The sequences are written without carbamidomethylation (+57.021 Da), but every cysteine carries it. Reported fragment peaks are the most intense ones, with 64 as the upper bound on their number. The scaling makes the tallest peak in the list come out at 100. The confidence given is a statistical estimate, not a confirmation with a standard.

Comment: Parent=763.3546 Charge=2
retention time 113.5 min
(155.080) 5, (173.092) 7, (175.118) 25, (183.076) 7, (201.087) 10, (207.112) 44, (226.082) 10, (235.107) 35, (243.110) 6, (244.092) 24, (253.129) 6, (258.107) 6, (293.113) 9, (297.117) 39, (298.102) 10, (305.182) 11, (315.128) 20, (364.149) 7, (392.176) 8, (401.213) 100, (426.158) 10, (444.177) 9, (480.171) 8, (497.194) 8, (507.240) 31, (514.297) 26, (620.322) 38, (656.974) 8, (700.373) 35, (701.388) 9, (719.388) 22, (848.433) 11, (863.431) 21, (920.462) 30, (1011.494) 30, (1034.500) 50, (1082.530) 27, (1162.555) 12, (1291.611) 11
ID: YAEQNGYWLPER (0.99)
Modifications: none | Chemical formula: C70H96N18O21 | Precursor error: -3.3 ppm | Matched intensity: 52% | Bonds covered: 9 of 11 | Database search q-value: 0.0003 | Protein match: Outer-membrane lipoprotein LolB (lolB, P42812) | Protein's organism: Pseudomonas aeruginosa | Precursor neutral mass: 1524.695 Da
Fragment ions:
401.213,y3
1034.500,y8
207.112,a2
700.373,y5
235.107,b2
920.462,y7
514.297,y4
175.118,y1
863.431,y6
1162.555,y9
1291.611,y10
364.149,b3
258.107,internal-EQ
243.110,internal-QN
Likely interfering peptide: EANEAYEVLSDASK (2+), giving b2 201.087, y3 305.182, b3 315.128, y5 507.240, y6 620.322, y7 719.388, y8 848.433, y9 1011.494, y10 1082.530

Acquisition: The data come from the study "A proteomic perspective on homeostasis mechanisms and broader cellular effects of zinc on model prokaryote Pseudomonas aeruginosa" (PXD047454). In terms of species, the sample is from Pseudomonas aeruginosa PAO1. Recorded for this sample: material: cells; medium: M9 minimal medium; time: 16 h (mid-log phase). Protein cleavage by trypsin. Measured on Q Exactive.